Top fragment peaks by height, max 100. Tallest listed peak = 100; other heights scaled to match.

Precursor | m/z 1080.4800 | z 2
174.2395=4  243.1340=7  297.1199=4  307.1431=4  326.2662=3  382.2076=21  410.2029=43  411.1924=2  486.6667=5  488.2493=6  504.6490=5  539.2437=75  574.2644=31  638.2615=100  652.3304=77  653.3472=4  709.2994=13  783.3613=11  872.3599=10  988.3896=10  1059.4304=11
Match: (pyro)-QNALELMATFADYAPSM(ox)C(cam)K
Reliability: near certain, 99%
Alternatives: -
PTMs: cyclisation to pyroglutamate on the N-terminus, oxidation on M17 and carbamidomethylation on C18 | Molecular formula: C93H142N22O31S3 | Monoisotopic mass: 2158.9373 Da | Error: +3.7 ppm | Intensity explained: 89% | Bond coverage: 9 of 18 | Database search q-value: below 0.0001 | Organism: Sordaria macrospora | Measured neutral mass: 2158.945 Da
Fragment ions: y(5) at 638.2615 | b(6) at 652.3304 | b(5) at 539.2437 | b(4) at 410.2029 | y(5)-CH4SO at 574.2644 | a(4) at 382.2076 | y(6) at 709.2994 | b(7) at 783.3613 | y(7) at 872.3599 | int LE at 243.1340 | b(3) at 297.1199 | y(2) at 307.1431

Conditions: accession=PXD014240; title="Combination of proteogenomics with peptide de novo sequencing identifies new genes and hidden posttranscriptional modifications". The analysed material came from Sordaria macrospora. Experimental condition: strain: R19027 (wild type); genotype: wild type; genome: PRJNA391581; material: mycelium; time: 7 days; medium: BMM liquid medium; method: trypsin digestion, pH 8. Enzyme: trypsin.